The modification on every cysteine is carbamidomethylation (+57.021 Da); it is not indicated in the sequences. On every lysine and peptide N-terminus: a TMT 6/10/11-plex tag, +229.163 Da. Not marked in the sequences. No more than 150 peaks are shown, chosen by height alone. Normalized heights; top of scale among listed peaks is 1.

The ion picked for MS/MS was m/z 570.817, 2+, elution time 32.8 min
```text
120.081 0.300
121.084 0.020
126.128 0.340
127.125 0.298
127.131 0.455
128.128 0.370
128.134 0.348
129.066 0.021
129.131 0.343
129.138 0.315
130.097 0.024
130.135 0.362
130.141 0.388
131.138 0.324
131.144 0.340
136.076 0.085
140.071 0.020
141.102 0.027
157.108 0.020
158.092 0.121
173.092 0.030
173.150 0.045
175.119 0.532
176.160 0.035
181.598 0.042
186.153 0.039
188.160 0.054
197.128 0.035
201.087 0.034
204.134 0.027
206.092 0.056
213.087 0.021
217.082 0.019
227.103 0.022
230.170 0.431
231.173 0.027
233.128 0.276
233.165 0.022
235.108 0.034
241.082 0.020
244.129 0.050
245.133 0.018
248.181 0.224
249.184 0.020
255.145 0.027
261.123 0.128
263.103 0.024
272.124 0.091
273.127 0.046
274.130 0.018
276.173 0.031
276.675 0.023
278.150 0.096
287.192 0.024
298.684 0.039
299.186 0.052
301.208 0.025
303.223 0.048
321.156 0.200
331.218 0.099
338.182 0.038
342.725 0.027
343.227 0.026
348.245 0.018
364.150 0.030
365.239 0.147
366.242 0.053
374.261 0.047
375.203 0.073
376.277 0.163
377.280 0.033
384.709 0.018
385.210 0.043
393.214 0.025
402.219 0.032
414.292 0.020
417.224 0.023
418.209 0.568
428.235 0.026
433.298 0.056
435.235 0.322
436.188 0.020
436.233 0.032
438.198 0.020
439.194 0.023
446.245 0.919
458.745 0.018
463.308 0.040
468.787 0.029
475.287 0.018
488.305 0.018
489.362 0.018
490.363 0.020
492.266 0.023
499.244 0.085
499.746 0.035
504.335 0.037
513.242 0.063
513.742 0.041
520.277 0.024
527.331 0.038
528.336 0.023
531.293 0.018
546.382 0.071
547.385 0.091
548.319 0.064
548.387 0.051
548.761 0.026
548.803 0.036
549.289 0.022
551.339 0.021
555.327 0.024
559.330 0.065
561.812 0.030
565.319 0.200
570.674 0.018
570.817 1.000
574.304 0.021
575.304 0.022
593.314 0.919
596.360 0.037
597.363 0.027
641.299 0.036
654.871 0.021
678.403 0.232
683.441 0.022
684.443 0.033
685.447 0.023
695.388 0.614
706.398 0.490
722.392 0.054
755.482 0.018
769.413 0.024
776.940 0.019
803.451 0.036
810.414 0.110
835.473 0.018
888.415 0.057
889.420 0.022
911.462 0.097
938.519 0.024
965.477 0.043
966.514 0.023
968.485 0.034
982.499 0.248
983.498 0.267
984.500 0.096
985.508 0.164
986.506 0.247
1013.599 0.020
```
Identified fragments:
175.119 y1 +R
338.182 y2 +Y
435.235 y3 +P
548.319 y4 +I
695.388 y5 +F
810.414 y6 +D
331.218 b1 +T
446.245 b2 +D
593.314 b3 +F
706.398 b4 +I
803.451 b5 +P
966.514 b6 +Y
157.108 y1-H2O
158.092 y1-NH3
321.156 y2-NH3
417.224 y3-H2O
418.209 y3-NH3
531.293 y4-NH3
428.235 b2-H2O
575.304 b3-H2O
303.223 a1
565.319 a3
678.403 a4
938.519 a6
561.812 prec-H2O^2+
570.817 prec^2+
233.128 internal PY-CO
235.108 internal DF-CO
261.123 internal PY
263.103 internal DF
120.081 imm(F)
136.076 imm(Y)
230.170 tag ion
126.128 tag reporter
127.125 tag reporter
127.131 tag reporter
128.128 tag reporter
128.134 tag reporter
129.131 tag reporter
129.138 tag reporter
130.135 tag reporter
130.141 tag reporter
131.138 tag reporter
131.144 tag reporter
121.084 imm(F) M+1
231.173 tag ion M+1
Candidate peptides: {"TDFIPYR": 0.99}
Formula: C51[13C]4H82N11[15N]O14
Calculated monoisotopic mass: 1139.6178 Da
Share of listed intensity explained: 71%
Bonds covered: 6 of 6
Precursor neutral mass: 1139.619 Da

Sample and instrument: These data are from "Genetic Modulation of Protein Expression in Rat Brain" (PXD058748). The origin of the sample is Rattus norvegicus. Recorded for this sample: material: whole brain. The protein sample was treated with trypsin for digestion. MS/MS on Orbitrap Fusion, fragmentation by HCD.